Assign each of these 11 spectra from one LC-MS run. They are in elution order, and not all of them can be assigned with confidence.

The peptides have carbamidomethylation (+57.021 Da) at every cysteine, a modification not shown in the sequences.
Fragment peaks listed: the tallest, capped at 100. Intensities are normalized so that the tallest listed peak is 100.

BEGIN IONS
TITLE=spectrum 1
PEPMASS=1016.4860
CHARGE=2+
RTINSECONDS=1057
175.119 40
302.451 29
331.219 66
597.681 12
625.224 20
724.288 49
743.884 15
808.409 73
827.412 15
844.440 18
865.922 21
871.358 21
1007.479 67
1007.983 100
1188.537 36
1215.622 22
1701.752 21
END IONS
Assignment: ATEDEGSEQKIPEATN[+0.9840]RR
Probability: 0.90
Runners-up: nothing close
Explained peaks:
y1	175.12
y2	331.22
y13²⁺	743.88
y14²⁺	808.41
y7-NH3	827.41
y7	844.44
y15²⁺	865.92
parent-H2O²⁺	1007.48
parent-NH3²⁺	1007.98
b11	1188.54
b16	1701.75

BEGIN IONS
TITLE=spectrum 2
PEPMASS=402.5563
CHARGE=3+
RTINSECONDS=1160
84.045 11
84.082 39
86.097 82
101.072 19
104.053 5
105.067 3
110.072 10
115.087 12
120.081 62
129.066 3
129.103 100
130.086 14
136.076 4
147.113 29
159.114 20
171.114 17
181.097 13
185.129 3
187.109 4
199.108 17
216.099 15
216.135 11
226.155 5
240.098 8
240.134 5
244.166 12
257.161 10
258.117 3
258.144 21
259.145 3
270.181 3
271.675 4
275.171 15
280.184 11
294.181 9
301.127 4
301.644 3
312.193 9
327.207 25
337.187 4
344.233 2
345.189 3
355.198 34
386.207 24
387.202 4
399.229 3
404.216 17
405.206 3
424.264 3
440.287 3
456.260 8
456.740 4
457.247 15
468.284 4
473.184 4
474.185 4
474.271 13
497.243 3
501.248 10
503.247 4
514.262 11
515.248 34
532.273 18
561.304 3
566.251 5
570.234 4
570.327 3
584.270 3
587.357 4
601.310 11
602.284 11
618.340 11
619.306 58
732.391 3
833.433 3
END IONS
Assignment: FKPTLSQQ[+0.9840]QK
Probability: 0.98
Runners-up: nothing close
Explained peaks:
immonium Q-NH3	84.05
immonium K-NH3	84.08
immonium L/I	86.10
immonium Q	101.07
immonium F	120.08
y1-H2O	129.10
y1-NH3	130.09
y1	147.11
internal PT-CO	171.11
internal PT-H2O	181.10
internal PT	199.11
internal SQ	216.10
internal KP	226.16
y2-H2O	257.16
y2-NH3	258.14
b2-NH3	259.15
y2	275.17
b5²⁺	294.18
y5-NH3²⁺	301.64
internal PTL	312.19
y3-H2O	386.21
y3	404.22
internal KPTL	440.29
b4-H2O	456.26
y8-H2O²⁺	456.74
b4-NH3	457.25
b4	474.27
y4-H2O	514.26
y4-NH3	515.25
y4	532.27
b5-NH3	570.33
b5	587.36
y5-NH3	602.28
y5	619.31
y6	732.39
y7	833.43

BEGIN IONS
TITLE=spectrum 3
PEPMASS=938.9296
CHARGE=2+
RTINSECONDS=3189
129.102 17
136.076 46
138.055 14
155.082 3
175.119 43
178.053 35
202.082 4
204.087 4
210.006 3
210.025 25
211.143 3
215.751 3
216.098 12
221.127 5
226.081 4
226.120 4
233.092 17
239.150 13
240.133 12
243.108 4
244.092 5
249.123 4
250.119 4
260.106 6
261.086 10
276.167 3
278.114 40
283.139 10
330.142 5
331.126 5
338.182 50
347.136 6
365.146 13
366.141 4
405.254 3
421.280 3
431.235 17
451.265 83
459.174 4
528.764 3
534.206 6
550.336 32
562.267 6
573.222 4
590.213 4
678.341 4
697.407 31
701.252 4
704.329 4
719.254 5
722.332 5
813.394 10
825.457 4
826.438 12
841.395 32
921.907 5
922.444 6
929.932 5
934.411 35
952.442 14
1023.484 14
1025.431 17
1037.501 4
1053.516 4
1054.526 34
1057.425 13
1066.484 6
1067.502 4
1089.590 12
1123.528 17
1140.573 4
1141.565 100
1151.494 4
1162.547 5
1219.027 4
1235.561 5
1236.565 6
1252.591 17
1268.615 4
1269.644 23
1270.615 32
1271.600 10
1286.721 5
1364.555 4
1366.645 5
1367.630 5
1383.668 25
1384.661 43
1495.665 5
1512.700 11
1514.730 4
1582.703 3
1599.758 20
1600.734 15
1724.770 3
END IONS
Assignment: YNSQNQ[+0.9840]SNNQ[+0.9840]FVLYR
Probability: 0.55
Runners-up: YNSQNQ[+0.9840]SNN[+0.9840]QFVLYR, 0.15; YNSQNQ[+0.9840]SN[+0.9840]NQFVLYR, 0.10; YNSQN[+0.9840]QSNNQ[+0.9840]FVLYR, 0.05
The site of the modification is ambiguous.
Explained peaks for the leading candidate:
immonium Y	136.08
y1	175.12
internal NS	202.08
internal SQ	216.10
internal QN	243.11
internal NQ[+0.9840]	244.09
a2	250.12
b2-H2O	260.11
b2-NH3	261.09
b2	278.11
internal NSQ	330.14
internal NQ[+0.9840]S	331.13
y2	338.18
b3-H2O	347.14
b3	365.15
y3	451.27
y4	550.34
b5-NH3	590.21
y5	697.41
b6-NH3	719.25
y6	826.44
parent-H2O²⁺	929.93
y8-NH3	1037.50
y8	1054.53
y9	1141.57
y10-H2O	1252.59
y10	1270.62
y11-H2O	1366.65
y11-NH3	1367.63
y11	1384.66
y12-NH3	1495.67
y12	1512.70
y13-NH3	1582.70
y13	1599.76

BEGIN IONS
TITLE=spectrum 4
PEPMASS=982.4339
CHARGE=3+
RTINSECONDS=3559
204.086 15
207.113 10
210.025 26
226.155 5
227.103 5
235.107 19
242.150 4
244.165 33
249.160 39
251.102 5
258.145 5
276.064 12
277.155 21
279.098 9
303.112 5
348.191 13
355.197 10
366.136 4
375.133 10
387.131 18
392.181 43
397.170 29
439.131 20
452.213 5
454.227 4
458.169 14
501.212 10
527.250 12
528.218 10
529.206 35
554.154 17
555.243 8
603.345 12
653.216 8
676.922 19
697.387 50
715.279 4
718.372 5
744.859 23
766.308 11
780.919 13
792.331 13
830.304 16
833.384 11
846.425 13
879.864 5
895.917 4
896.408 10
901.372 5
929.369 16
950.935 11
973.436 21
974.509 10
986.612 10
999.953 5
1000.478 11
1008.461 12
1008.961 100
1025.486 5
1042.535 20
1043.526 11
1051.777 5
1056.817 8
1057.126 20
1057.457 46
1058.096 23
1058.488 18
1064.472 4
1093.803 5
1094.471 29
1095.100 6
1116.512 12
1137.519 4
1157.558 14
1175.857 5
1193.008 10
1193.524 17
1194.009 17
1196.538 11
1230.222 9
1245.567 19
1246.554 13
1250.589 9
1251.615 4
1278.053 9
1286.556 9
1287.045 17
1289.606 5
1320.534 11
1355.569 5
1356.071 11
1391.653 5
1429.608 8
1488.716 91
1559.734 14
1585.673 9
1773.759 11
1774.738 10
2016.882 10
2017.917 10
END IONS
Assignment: LYDYCDVPQ[+0.9840]CAAPSFDCGKPQVEPK
Probability: 0.90
Runners-up: nothing close
Explained peaks:
y2-H2O	226.16
y2	244.17
a2	249.16
b2	277.16
internal CAA	303.11
y3-H2O	355.20
internal CDV	375.13
internal PQ[+0.9840]C	387.13
b3	392.18
internal DYC	439.13
internal PQVE	454.23
internal PQ[+0.9840]CA	458.17
a4	527.25
internal PQ[+0.9840]CAA	529.21
internal DYCD	554.15
b4	555.24
y6	697.39
b5	715.28
y13²⁺	744.86
b6	830.30
y16²⁺	895.92
a7	901.37
b7	929.37
y18-H2O²⁺	999.95
y18²⁺	1008.96
y9	1042.54
y19²⁺	1058.49
y10	1157.56
b22-H2O²⁺	1278.05
b22²⁺	1287.05
y12	1391.65
y13	1488.72
y14	1559.73

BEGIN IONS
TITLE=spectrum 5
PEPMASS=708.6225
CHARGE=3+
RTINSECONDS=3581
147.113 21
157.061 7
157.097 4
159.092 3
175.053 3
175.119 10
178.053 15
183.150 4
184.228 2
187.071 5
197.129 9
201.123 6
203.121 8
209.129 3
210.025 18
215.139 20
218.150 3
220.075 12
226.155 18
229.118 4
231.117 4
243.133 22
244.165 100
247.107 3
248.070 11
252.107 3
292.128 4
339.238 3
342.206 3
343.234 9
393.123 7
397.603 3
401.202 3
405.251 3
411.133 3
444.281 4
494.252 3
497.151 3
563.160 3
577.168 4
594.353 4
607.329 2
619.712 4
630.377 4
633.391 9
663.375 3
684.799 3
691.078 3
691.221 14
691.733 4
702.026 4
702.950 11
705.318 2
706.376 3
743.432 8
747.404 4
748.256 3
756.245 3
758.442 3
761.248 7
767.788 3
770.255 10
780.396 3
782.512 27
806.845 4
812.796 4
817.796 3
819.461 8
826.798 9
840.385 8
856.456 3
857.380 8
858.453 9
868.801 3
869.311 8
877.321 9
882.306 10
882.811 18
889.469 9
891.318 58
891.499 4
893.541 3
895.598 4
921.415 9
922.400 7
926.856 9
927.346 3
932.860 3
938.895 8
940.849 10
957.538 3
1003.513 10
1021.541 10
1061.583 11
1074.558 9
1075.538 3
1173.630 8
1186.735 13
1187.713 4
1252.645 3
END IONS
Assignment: no confident match

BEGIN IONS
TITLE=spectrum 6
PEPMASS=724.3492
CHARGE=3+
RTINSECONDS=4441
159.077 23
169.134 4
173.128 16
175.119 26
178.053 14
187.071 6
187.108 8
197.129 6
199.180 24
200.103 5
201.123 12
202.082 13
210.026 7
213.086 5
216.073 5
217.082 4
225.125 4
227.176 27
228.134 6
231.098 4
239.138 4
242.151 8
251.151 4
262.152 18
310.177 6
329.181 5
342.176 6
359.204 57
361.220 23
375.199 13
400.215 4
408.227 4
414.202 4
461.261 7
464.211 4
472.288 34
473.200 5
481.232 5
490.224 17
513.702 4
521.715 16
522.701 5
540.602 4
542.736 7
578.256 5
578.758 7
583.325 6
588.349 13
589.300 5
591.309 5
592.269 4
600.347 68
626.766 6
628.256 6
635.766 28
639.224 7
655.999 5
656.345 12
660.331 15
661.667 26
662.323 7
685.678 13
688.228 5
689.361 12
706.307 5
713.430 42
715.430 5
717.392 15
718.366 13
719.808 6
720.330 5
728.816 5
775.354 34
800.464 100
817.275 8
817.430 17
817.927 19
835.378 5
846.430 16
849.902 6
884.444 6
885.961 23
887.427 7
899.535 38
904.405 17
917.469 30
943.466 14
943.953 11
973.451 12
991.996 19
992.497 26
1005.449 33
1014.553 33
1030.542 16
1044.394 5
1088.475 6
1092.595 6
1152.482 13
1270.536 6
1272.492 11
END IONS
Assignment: DAPDHQELNLDVSLQLPSR plus an aluminium ion in place of three protons (+23.958 Da), site not determined
Probability: 0.90
Runners-up: nothing close
Explained peaks:
a2	159.08
y1	175.12
b2	187.07
y4-NH3²⁺	228.13
y2	262.15
internal SLQ	329.18
y3-NH3	342.18
y3	359.20
y4	472.29
b9-H2O²⁺	513.70
b9²⁺	522.70
y5-NH3	583.33
y5	600.35
y17³⁺	662.32
b6	688.23
y6	713.43
y7	800.46
b7	817.28
y8	899.54
y9	1014.55
b9	1044.39

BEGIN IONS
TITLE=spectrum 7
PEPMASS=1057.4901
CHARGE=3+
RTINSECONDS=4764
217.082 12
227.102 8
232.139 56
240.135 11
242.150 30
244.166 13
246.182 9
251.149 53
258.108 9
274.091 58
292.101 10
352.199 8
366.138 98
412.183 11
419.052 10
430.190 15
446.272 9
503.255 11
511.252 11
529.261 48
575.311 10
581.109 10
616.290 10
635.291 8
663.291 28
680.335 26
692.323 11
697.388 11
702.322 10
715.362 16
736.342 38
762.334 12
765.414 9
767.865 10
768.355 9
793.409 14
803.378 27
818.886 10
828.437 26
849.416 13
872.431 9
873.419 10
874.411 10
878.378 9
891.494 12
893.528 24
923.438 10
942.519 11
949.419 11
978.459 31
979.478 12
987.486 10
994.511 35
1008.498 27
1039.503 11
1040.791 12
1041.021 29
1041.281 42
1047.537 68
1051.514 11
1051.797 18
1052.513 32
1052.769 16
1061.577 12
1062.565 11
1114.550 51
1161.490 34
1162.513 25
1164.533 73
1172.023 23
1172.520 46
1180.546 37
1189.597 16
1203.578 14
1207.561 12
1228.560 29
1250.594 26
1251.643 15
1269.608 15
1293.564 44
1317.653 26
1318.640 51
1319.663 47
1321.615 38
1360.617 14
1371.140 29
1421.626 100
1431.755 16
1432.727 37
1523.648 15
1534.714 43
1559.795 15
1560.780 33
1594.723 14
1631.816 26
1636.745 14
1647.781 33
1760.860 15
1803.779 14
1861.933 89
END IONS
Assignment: DGEKVSVLCQ[+0.9840]ENYLIQEGEEITCKDGR
Probability: 0.70
Runners-up: DGEKVSVLCQEN[+0.9840]YLIQEGEEITCKDGR, 0.30
The site of the modification is ambiguous.
Explained peaks for the leading candidate:
y2	232.14
b4-H2O	412.18
b4	430.19
b5-H2O	511.25
b5	529.26
b6	616.29
y5	635.29
y12-H2O²⁺	702.32
b7	715.36
y6	736.34
b13²⁺	762.33
y13²⁺	767.87
b14²⁺	818.89
b8	828.44
y7	849.42
y8	978.46
parent-NH3³⁺	1051.80
y10	1164.53
y19²⁺	1172.02
y19²⁺ iso1	1172.52
y20²⁺	1228.56
y11	1293.56
y22²⁺	1321.62
b12	1360.62
y23²⁺	1371.14
y12	1421.63
b13	1523.65
y13	1534.71
b14	1636.75
y14	1647.78

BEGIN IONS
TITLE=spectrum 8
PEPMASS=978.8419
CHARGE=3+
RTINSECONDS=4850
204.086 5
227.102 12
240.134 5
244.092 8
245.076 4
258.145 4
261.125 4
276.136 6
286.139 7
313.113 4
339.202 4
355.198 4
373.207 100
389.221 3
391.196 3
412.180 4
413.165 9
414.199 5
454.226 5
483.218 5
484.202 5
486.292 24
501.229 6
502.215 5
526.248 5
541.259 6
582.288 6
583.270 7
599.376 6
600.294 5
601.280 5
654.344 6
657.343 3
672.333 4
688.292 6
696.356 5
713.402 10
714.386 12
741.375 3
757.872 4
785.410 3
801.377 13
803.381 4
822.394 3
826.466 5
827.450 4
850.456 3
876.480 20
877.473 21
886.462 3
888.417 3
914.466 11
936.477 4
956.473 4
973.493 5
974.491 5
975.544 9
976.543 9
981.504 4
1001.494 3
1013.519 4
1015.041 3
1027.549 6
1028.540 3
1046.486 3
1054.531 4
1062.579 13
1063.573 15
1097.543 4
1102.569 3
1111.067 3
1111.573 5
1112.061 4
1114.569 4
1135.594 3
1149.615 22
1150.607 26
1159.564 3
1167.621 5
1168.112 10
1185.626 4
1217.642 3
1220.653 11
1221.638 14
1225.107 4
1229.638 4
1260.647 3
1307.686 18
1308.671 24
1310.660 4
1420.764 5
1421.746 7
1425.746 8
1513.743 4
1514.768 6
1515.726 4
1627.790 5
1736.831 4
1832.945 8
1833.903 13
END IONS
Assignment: AVDQSVLLM[+15.9949]KPDAELSASSVYNLLPEK isolated at M+1
Probability: 0.35
Runners-up: AVDQSVLLM[+15.9949]KPDAELSASSVYN[+0.9840]LLPEK, 0.15
The 1 Da shift has two readings: isotope or deamidation.
Explained peaks for the leading candidate:
internal PE	227.10
internal DQ	244.09
a3	258.15
internal LM[+15.9949]	261.13
internal M[+15.9949]K	276.14
b3	286.14
y3-H2O	355.20
y3	373.21
internal LM[+15.9949]K	389.22
internal YNL	391.20
internal PDAE	413.17
b4	414.20
b5-H2O	483.22
b5-NH3	484.20
y4	486.29
b5	501.23
internal PDAEL	526.25
b6-H2O	582.29
b6-NH3	583.27
y5	599.38
b6	600.29
y12²⁺	654.34
b12²⁺	657.34
b7-NH3	696.36
b8	826.47
y7	876.48
b18²⁺	936.48
b9-NH3	956.47
b9	973.49
b9 iso1	974.49
y8	975.54
y8 iso1	976.54
y19²⁺	1054.53
y9	1062.58
y20-NH3²⁺	1102.57
b21²⁺	1111.07
b21²⁺ iso1	1111.57
y10	1149.62
b22-NH3²⁺	1159.56
y21²⁺	1167.62
y11	1220.65
y23²⁺	1260.65
y12	1307.69
y13	1420.76
b14	1513.74
y17	1832.95

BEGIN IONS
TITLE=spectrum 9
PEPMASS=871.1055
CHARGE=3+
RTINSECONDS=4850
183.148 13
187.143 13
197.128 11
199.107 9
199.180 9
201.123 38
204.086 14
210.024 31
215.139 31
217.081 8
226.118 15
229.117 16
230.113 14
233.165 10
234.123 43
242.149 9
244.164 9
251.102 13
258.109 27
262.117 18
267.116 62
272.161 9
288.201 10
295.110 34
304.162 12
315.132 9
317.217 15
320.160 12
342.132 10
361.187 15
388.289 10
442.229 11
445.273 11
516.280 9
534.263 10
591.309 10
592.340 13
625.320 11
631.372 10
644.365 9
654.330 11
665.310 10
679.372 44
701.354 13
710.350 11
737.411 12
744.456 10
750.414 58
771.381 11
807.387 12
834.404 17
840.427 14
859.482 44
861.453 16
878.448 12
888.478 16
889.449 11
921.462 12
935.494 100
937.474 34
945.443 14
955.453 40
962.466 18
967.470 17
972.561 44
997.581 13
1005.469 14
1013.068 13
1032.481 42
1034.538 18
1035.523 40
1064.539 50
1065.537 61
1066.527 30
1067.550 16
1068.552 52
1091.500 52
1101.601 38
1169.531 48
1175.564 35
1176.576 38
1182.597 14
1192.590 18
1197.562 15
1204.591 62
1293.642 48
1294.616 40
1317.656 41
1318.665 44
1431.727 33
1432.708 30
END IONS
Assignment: DKAQ[+0.9840]NLYQELLTQEGQASFQGLK isolated at M+1
Probability: 0.90
Runners-up: nothing close
Explained peaks:
b2-H2O	226.12
internal AQ[+0.9840]N	315.13
y3	317.22
y4	445.27
y5	592.34
y6	679.37
b12-NH3²⁺	701.35
y7	750.41
b7	834.40
y8-NH3	861.45
y9	935.49
b8-NH3	945.44
b8	962.47
y10	1064.54
y10 iso1	1065.54
b9	1091.50
y11-NH3	1175.56
y11-NH3 iso1	1176.58
y11	1192.59
b10	1204.59
y12	1293.64
b11	1317.66
b11 iso1	1318.67

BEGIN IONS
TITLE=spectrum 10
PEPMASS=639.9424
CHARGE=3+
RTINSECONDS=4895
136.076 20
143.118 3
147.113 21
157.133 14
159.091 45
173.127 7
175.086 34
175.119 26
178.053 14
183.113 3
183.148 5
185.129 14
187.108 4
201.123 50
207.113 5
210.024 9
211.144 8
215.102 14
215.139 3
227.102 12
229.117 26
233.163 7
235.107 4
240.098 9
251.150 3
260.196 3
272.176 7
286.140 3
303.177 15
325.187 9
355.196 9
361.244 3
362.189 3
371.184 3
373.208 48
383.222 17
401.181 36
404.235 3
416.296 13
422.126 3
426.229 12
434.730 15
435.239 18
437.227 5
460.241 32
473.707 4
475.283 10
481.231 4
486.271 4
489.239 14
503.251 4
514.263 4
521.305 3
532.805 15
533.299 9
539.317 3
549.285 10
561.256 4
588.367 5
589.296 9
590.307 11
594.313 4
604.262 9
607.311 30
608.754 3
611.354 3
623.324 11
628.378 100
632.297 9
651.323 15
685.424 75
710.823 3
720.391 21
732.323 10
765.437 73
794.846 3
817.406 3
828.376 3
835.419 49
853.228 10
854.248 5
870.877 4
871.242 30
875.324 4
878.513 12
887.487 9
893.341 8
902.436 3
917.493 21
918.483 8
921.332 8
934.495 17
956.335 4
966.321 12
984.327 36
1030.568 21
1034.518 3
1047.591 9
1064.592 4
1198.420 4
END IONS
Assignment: EQLQDM[+15.9949]GLVDLFSPEK with an iron(III) ion in place of three protons (+52.911 Da); the site is not settled
Probability: 0.90
Runners-up: nothing close
Explained peaks:
y1	147.11
y3²⁺	187.11
y3-H2O	355.20
y3	373.21
y4	460.24
y5-H2O	589.30
y5	607.31
y6	720.39
y7-H2O	817.41
y7	835.42
b7-H2O	853.23
b7	871.24
y8	934.50
a8	956.34
b8-H2O	966.32
b8	984.33
b10	1198.42

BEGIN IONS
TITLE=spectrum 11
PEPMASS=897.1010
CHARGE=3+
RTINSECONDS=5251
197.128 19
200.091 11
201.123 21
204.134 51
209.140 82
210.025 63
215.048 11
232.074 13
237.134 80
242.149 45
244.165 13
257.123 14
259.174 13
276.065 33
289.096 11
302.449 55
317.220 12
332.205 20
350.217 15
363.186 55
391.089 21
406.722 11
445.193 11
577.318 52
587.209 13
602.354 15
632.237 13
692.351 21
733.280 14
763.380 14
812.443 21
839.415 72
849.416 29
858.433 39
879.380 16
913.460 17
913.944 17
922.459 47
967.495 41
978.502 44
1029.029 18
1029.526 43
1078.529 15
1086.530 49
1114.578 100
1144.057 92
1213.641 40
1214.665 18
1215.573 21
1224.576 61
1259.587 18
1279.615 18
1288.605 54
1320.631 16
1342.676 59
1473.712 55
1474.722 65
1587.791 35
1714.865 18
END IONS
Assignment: LGACN[+0.9840]DTLQQLMEVFKFDTISEK isolated at M+1
Probability: 0.90
Runners-up: nothing close
Explained peaks:
internal IS	201.12
internal AC	232.07
b3	242.15
internal QQ	257.12
internal CN[+0.9840]	276.07
internal GAC	289.10
y3	363.19
internal CN[+0.9840]D	391.09
internal N[+0.9840]DTL	445.19
y5	577.32
b6	632.24
y6	692.35
b7	733.28
y7	839.42
y14-NH3²⁺	849.42
y15-NH3²⁺	913.46
y8	967.50
y16²⁺	978.50
y17²⁺	1029.03
y17²⁺ iso1	1029.53
y18²⁺	1086.53
y9	1114.58
y19²⁺	1144.06
y10	1213.64
b11	1215.57
y21²⁺	1259.59
y22-NH3²⁺	1279.62
y11	1342.68
y12	1473.71
y12 iso1	1474.72
y14	1714.87

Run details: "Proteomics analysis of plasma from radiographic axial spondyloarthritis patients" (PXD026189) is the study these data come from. Material from Homo sapiens was analysed. Conditions of this sample: material: depleted plasma; time: baseline; treatment: none (pre-treatment); clinical group: axial spondyloarthritis, responder. For digestion, trypsin was used. Data acquired on Q Exactive HF.